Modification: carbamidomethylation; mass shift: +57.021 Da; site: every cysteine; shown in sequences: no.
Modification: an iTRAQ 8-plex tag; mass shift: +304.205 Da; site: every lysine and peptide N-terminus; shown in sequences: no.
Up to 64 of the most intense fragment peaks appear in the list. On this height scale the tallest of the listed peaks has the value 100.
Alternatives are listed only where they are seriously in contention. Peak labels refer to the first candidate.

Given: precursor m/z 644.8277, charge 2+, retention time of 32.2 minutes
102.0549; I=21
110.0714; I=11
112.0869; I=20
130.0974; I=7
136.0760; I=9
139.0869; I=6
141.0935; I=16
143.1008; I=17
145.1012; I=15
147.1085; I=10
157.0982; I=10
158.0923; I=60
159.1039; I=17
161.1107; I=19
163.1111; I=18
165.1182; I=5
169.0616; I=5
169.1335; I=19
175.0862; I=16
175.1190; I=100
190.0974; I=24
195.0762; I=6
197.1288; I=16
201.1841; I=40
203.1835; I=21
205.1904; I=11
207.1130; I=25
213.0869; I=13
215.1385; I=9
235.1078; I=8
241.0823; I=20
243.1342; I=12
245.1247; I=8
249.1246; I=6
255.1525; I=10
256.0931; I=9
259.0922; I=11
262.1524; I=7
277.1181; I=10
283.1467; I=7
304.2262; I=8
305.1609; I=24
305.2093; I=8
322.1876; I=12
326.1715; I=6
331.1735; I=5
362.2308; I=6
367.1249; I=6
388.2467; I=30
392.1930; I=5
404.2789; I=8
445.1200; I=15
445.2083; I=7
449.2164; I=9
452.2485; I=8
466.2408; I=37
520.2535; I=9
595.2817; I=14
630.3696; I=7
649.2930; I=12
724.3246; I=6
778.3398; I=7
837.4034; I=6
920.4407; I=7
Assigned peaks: 175.1190 (y1+ +R) | 322.1876 (y2+ +F) | 466.2408 (y4+ +GS) | 595.2817 (y5+ +E) | 724.3246 (y6+ +E) | 837.4034 (y7+ +L) | 452.2485 (b1+ +M[+15.9949]) | 158.0923 (y1-NH3+) | 305.1609 (y2-NH3+) | 392.1930 (y3-NH3+) | 449.2164 (y4-NH3+) | 630.3696 (b3-CH4SO+) | 102.0549 (imm(E)) | 112.0869 (imm(R-NH3)) | 305.2093 (whole tag)
Proposed peptide: M[+15.9949]LEEGSFR, probability 0.99
Modifications: oxidation on M1 | Elemental formula: C48[13C]7H89N14[15N]O18S | Theoretical neutral mass: 1287.6436 Da | Error: -2.1 ppm | Matched intensity: 36% | Cleavages seen: 6 of 7 | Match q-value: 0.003 | Measured neutral mass: 1287.641 Da

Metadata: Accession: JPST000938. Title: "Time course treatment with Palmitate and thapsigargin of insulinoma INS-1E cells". Organism: Rattus rattus. Recorded for this sample: material: INS-1E insulinoma cells; strain: INS-1E. The protease used was trypsin. Instrument: LTQ Orbitrap Velos, HCD.